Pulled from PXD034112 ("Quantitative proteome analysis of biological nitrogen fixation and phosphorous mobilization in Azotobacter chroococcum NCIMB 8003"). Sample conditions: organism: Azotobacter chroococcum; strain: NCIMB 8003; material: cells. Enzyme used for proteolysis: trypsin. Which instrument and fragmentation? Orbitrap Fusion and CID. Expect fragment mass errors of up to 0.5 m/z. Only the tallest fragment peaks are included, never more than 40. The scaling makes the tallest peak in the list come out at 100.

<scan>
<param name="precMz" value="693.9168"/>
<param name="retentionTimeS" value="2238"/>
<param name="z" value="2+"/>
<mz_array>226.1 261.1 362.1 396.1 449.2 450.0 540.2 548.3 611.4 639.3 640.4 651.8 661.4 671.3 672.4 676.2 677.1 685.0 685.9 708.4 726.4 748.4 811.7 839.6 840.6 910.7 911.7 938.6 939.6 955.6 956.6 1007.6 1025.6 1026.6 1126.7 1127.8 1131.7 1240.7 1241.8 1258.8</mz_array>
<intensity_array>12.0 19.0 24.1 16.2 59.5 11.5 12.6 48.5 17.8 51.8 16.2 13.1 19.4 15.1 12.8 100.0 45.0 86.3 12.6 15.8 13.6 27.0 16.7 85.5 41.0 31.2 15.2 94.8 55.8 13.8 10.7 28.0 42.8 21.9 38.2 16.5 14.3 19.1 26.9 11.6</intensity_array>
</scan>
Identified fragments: 261.1 = y2; 362.1 = y3; 449.2 = y4; 450.0 = y4 M+1; 548.3 = y5; 639.3 = b7; 640.4 = b7 M+1; 661.4 = y6; 685.0 = precursor-H2O²⁺; 708.4 = b8-H2O; 726.4 = b8; 748.4 = y7; 839.6 = b9; 840.6 = b9 M+1; 938.6 = b10; 939.6 = b10 M+1; 1007.6 = b11-H2O; 1025.6 = b11; 1026.6 = b11 M+1; 1126.7 = b12; 1127.8 = b12 M+1; 1131.7 = y12; 1240.7 = b13
ID: VRGGLGVSIVSTNK - 99%
Molecular formula: C59H107N19O19
Calculated monoisotopic mass: 1385.7991 Da
Error: +14.4 ppm
Share of listed intensity explained: 69%
Backbone bonds with an ion: 8 of 13
Order not shown by the fragments: V1-R2, G3-V7